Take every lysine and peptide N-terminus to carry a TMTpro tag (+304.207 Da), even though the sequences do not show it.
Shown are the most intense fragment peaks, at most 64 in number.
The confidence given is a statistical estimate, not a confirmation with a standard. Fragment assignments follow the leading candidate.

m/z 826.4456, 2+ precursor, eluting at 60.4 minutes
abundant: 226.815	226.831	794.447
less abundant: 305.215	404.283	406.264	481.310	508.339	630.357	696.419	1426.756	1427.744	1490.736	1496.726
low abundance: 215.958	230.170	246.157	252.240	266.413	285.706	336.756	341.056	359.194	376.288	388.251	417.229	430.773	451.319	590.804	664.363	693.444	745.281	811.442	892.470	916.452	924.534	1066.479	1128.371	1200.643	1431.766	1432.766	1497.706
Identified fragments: y1 at 451.319 | y2 at 508.339 | y4 at 696.419 | y5 at 811.442 | y6 at 924.534 | y8 at 1200.643 | b3-CH4SO at 664.363 | b5-CH4SO at 892.470 | prec-CH4SO++ at 794.447 | intact tag at 305.215
Peptide call: M[Oxidation]FELDSTGK
Certainty: about even, 60%
Lower-ranked matches: M[Oxidation]FEIDSTGK - less likely, 30%
Observed mass: 1650.877 Da

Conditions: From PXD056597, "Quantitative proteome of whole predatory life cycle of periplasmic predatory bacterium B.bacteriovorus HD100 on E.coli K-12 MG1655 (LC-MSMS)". Organism of origin: Bdellovibrio bacteriovorus HD100. Experimental condition: strain: HD100 and K-12 MG1655; material: cell pellet; genotype: wild type; medium: Ca/HEPES buffer. The protease used was trypsin. The mass spectrometer used for acquisition was Orbitrap Fusion Lumos.